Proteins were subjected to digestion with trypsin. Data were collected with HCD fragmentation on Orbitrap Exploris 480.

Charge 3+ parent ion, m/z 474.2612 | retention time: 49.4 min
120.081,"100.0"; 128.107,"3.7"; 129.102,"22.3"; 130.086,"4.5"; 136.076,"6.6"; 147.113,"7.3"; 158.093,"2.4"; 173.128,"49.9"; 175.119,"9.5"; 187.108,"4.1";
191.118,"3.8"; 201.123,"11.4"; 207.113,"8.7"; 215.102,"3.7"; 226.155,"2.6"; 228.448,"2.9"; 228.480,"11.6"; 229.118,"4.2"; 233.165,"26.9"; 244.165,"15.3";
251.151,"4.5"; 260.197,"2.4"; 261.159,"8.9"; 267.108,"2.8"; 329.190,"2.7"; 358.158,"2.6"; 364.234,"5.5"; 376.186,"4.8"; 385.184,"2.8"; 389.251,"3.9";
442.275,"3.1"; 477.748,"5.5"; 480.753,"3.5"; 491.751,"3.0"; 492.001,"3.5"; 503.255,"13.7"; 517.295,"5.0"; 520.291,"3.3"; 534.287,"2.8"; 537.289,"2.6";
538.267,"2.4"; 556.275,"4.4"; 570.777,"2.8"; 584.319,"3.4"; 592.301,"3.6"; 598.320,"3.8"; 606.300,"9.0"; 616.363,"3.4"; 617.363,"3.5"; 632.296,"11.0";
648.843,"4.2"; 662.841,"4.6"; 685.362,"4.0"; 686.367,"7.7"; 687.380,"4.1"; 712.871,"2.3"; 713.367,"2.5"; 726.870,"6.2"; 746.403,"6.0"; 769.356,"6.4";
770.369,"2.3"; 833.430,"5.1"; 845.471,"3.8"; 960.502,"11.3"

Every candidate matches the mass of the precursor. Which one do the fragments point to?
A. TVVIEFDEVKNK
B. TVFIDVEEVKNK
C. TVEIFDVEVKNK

B: TVFIDVEEVKNK.

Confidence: 99%
Annotated peaks:
y(1): 147.113
y(2): 261.159
y(3): 389.251
y(5): 617.363
y(6): 746.403
y(7): 845.471
y(8): 960.502
y(8) 2+: 480.753
b(2): 201.123
y(1)-H2O: 129.102
y(1)-NH3: 130.086
a(2): 173.128
internal-DV-CO: 187.108
internal-DV: 215.102
internal-ID: 229.118
internal-VEE: 358.158
internal-FID: 376.186
immonium F: 120.081